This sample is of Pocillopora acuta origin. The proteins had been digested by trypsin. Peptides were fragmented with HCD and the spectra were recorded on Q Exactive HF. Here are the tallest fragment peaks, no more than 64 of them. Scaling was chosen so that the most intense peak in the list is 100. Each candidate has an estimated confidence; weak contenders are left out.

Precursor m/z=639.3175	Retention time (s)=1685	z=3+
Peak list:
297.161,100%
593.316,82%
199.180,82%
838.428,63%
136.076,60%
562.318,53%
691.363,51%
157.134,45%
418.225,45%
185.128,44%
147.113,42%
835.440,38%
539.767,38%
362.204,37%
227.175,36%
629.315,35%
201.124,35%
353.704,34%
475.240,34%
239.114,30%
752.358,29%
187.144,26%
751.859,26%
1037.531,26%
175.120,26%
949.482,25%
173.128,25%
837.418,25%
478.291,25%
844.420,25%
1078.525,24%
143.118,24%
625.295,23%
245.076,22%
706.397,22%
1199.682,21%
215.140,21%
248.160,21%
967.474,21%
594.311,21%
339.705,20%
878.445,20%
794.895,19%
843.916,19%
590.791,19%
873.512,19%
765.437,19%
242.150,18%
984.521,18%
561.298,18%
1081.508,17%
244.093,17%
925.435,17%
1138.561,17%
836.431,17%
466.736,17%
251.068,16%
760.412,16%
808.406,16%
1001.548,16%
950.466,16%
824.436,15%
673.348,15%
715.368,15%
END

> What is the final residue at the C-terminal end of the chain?
Lysine [K].

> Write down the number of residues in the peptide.
16 residues in total.

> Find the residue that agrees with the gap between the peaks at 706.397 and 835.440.
The spacing comes out at 129.043. That corresponds to glutamate (E), residue mass 129.043.

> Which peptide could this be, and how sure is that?
- ARIHDLENEFESINTK (0.90)

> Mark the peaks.
| m/z | ion |
|---|---|
| 147.11 | y1 |
| 248.16 | y2 |
| 362.20 | y3 |
| 562.32 | y5 |
| 691.36 | y6 |
| 838.43 | y7 |
| 967.47 | y8 |
| 1081.51 | y9 |
| 478.29 | b4 |
| 593.32 | b5 |
| 297.16 | b5^2 |
| 706.40 | b6 |
| 353.70 | b6^2 |
| 835.44 | b7 |
| 418.23 | b7^2 |
| 949.48 | b8 |
| 475.24 | b8^2 |
| 1078.53 | b9 |
| 539.77 | b9^2 |
| 673.35 | y6-18 |
| 466.74 | b8-17^2 |
| 173.13 | SI-28 internal |
| 201.12 | SI internal |
| 244.09 | EN internal |